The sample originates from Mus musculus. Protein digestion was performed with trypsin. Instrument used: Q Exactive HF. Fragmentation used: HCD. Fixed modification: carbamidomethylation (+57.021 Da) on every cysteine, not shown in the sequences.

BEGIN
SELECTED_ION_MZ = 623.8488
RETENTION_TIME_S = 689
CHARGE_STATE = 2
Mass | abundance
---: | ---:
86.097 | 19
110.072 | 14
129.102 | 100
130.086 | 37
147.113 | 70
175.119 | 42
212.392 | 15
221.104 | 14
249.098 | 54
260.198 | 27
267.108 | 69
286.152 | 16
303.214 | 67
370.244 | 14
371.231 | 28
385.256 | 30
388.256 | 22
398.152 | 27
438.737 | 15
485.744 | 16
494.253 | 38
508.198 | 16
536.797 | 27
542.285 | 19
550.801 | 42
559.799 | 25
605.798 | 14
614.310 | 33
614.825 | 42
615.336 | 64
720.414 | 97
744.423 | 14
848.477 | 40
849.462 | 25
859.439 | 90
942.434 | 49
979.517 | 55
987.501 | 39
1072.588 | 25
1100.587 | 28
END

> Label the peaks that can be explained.
y1 +K 147.113
y2 +L 260.198
y3 +Q 388.256
y9++ 559.799
b6 744.423
b7 +D 859.439
b8 +Q 987.501
b8++ 494.253
b9 +L 1100.587
b9++ 550.801
y1-H2O 129.102
y1-NH3 130.086
y3-H2O 370.244
y3-NH3 371.231
b8-NH3++ 485.744
b9-NH3++ 542.285
a9 1072.588
prec-NH3++ 615.336
Imm-L/I 86.097

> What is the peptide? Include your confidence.
KYRQPADQLK
Match confidence: confident
Competing matches: -

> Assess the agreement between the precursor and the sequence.
The mass error is +0.1 ppm, as the calculated m/z is 623.8488.

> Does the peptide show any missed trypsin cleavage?
Yes; the enzyme missed 2, after K1 and R3.